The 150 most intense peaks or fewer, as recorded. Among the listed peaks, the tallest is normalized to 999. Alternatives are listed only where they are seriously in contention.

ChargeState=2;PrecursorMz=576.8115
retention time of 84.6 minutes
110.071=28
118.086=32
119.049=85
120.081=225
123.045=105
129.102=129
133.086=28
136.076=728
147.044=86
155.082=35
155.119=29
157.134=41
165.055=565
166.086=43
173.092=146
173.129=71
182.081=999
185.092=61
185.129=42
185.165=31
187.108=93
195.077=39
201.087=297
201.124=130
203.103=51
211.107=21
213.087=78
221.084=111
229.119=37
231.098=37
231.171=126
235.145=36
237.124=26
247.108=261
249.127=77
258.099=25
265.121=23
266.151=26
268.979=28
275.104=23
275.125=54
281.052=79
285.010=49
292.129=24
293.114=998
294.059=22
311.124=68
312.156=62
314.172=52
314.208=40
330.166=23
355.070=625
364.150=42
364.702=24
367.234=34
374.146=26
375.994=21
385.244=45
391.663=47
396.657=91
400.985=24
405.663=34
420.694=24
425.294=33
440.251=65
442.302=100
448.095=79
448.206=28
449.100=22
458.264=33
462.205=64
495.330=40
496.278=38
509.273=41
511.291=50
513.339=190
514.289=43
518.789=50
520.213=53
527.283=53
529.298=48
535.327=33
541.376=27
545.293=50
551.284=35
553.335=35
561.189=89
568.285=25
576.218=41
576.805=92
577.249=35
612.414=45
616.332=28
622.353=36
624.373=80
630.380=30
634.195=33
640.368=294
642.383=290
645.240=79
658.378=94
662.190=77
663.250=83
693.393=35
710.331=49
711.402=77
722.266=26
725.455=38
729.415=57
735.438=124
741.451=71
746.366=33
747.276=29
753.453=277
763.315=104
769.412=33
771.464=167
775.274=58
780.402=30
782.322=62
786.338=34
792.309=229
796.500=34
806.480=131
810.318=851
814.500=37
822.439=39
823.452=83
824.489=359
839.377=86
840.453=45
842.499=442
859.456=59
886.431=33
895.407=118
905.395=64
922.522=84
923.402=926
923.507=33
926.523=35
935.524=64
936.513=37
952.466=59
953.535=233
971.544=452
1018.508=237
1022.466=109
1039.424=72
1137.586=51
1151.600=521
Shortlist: {"ETVKSILAEY": "99%"}
PTMs: none | Precursor mass error: +0.9 ppm | From protein: Developmentally-regulated GTP-binding protein 1 (DRG1, Q9Y295) | Species: Homo sapiens | Residues the ladder does not order: E1-T2
Fragment ions: 136.08 = immonium Y; 182.08 = y1; 203.10 = a2; 213.09 = b2-H2O; 231.10 = b2; 293.11 = y2-H2O; 311.12 = y2; 312.16 = b3-H2O; 314.17 = internal LAE; 314.21 = internal SIL; 330.17 = b3; 364.15 = y3-H2O; 385.24 = internal SILA; 440.25 = b4-H2O; 442.30 = internal KSIL; 458.26 = b4; 527.28 = b5-H2O; 545.29 = b5; 630.38 = a6; 640.37 = b6-H2O; 658.38 = b6; 753.45 = b7-H2O; 771.46 = b7; 814.50 = a8; 823.45 = y7; 824.49 = b8-H2O; 842.50 = b8; 922.52 = y8; 953.54 = b9-H2O; 971.54 = b9

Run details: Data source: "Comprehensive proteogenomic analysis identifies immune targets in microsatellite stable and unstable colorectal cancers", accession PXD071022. The sample was prepared from Homo sapiens. Experimental condition: material: primary tumor tissue (colon); clinical group: colorectal adenocarcinoma; extract: HLA class I peptides (W6/32 immunoprecipitation). Undigested sample; no protease applied. Data were collected on Orbitrap Ascend.